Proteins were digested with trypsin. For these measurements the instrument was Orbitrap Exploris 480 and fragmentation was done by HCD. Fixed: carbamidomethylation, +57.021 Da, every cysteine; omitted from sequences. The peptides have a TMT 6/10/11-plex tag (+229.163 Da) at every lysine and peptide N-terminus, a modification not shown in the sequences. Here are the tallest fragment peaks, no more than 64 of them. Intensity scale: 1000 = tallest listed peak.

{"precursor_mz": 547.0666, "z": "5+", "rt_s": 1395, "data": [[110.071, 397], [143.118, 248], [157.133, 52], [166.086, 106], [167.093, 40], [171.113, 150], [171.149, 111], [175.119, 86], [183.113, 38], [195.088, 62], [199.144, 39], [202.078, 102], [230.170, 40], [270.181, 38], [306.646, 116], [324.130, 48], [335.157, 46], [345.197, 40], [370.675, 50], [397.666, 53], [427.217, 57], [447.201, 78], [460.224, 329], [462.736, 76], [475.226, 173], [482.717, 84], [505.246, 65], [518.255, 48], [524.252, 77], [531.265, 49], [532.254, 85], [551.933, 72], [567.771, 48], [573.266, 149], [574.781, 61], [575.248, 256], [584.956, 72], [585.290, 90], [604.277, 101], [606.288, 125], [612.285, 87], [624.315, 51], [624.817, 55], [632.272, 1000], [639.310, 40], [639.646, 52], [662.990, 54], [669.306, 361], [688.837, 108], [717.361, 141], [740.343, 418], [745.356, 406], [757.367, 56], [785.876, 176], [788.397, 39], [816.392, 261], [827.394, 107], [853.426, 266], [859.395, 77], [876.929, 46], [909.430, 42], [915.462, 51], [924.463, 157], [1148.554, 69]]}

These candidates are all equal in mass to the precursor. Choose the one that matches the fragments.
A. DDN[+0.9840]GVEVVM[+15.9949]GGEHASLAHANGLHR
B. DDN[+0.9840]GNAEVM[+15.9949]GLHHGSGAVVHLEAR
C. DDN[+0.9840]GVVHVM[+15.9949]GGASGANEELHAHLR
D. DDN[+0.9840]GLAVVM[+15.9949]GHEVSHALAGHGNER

Best fit: D
Matching b and y ions: 5 for A, 5 for B, 5 for C and 33 for D.

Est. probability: 99%
Marked peaks:
mz,ion
110.07,imm. H
143.12,int GL-CO
167.09,int GH-CO
171.11,int GL
171.15,int VV-CO
175.12,y1
195.09,int GH
199.14,int VV
230.17,tag ion
270.18,int AVV
306.65,y5^2+
324.13,int GHE
335.16,y6^2+
345.20,b1
370.68,y7^2+
427.22,y8^2+
460.22,b2
462.74,y9^2+
475.23,y4
505.25,y14^3+
524.25,y15^3+
531.27,y10^2+
573.27,y16^3+
574.78,y11^2+
575.25,b3
604.28,a4
606.29,y17^3+
612.29,y5
624.32,y12^2+
624.82,y12^2+ isotope
632.27,b4
639.31,y18^3+
639.65,y18^3+ isotope
662.99,y19^3+
669.31,y6
688.84,y13^2+
717.36,a5
740.34,y7
745.36,b5
757.37,y14^2+
785.88,y15^2+
788.40,a6
816.39,b6
827.39,y16-CH4SO^2+
853.43,y8
859.40,y16^2+
915.46,b7
924.46,y9
1148.55,y11